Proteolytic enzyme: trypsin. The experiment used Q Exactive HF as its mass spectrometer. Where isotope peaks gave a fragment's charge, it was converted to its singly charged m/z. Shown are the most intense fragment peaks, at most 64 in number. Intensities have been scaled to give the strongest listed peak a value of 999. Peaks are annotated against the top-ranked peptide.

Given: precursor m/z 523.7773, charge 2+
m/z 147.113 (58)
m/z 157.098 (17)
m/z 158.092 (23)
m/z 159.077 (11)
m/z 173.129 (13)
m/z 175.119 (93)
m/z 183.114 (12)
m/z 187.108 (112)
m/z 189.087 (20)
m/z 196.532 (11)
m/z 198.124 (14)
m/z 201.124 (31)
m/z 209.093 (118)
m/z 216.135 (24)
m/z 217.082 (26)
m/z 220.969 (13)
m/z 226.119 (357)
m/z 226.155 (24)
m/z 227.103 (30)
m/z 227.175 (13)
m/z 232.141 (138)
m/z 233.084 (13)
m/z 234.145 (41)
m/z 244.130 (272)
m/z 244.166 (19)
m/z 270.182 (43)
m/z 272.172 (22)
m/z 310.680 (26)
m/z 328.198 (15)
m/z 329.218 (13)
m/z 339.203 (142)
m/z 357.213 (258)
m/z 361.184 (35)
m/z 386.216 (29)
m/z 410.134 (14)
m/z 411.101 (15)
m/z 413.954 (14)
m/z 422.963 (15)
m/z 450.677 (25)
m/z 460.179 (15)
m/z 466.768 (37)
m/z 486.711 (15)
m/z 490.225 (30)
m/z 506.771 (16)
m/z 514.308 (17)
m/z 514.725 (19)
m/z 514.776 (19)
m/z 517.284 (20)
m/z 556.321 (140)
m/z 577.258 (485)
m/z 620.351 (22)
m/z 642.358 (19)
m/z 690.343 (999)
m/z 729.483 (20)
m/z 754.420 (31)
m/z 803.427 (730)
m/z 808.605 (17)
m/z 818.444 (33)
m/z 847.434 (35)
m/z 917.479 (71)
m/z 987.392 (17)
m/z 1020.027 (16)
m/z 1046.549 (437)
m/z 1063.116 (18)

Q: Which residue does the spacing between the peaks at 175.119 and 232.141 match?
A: Gap: 57.022 | Match: glycine (G) | Residue mass: 57.021

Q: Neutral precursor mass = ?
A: Subtract 1.00728 from the m/z and multiply the result by 2: 1045.540 Da.

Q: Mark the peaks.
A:
- y1-NH3+, 158.09
- internal-LS-CO, 173.13
- y1+, 175.12
- internal-LS-H2O, 183.11
- internal-SE-CO, 189.09
- internal-LS, 201.12
- a2+, 216.14
- internal-SE, 217.08
- b2-H2O+, 226.12
- b2-NH3+, 227.10
- internal-IL, 227.18
- y2+, 232.14
- b2+, 244.13
- a3+, 329.22
- b3-H2O+, 339.20
- b3+, 357.21
- y3+, 361.18
- y4+, 490.23
- prec-H2O++, 514.78
- y5+, 577.26
- y6+, 690.34
- y7+, 803.43
- prec+, 1046.55

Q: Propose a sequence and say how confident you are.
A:
  DKILSEEGR, probability 99%

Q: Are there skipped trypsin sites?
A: No cut occurred after K2, so the count is 1.

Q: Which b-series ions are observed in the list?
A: b2 and b3.